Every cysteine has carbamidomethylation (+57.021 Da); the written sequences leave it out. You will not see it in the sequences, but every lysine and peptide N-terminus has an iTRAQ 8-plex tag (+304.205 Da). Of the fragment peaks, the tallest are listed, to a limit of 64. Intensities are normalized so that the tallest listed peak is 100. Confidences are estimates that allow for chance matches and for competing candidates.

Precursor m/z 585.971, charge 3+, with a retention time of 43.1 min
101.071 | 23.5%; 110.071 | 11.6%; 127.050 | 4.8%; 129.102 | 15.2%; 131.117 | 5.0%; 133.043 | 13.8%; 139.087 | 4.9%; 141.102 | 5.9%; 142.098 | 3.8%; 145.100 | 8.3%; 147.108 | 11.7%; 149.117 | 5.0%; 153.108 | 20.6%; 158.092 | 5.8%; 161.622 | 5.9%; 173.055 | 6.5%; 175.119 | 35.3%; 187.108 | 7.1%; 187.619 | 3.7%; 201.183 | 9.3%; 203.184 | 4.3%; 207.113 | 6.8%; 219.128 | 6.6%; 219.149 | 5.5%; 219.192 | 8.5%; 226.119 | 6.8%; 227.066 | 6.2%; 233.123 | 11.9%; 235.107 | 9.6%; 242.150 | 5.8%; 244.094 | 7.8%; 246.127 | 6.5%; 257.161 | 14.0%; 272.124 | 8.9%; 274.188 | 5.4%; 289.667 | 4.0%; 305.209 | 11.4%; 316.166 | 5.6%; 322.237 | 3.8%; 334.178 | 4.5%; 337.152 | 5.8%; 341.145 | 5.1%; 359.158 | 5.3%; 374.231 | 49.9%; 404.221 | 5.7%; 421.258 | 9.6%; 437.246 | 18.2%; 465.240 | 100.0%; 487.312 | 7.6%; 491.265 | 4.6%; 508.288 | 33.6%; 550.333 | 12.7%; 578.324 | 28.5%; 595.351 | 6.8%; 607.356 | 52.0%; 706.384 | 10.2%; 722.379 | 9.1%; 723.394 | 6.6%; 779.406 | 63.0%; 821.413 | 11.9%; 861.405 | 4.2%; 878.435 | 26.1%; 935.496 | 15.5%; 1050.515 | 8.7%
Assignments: 175.12 y1 +R, 274.19 y2 +V, 421.26 y3 +F, 508.29 y4 +S, 607.36 y5 +V, 722.38 y6 +D, 779.41 y7 +G, 935.50 y9 +GV, 1050.52 y10 +D, 465.24 b1 +C, 578.32 b2 +L, 706.38 b3 +Q, 821.41 b4 +D, 878.44 b5 +G, 158.09 y1-NH3, 257.16 y2-NH3, 491.27 y4-NH3, 861.41 b5-NH3, 437.25 a1, 550.33 a2, 173.06 internal-DG, 187.11 internal-VS, 207.11 internal-SF-CO, 235.11 internal-SF, 242.15 internal-LQ, 244.09 internal-QD, 272.12 internal-DGV, 316.17 internal-VSF-H2O, 334.18 internal-VSF, 359.16 internal-GDVS, 101.07 imm Q, 133.04 imm C(cam)
Candidate: CLQDGVGDVSFVR [99%]
Molecular formula: C68[13C]7H122N21[15N]O24S; Explained intensity: 67%; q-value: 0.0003; Protein: Transferrin-like domain-containing protein (LOC102172488, A0A452EW27); Protein's organism: Capra hircus; Precursor neutral mass: 1754.891 Da

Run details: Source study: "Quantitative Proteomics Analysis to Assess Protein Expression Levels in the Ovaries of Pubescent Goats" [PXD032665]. Species of origin: Capra hircus. The sample: strain: Anhui white goat; material: ovary; itraq mix: prepubertal and pubertal ovaries. Digested with trypsin. These spectra were measured on Q Exactive HF.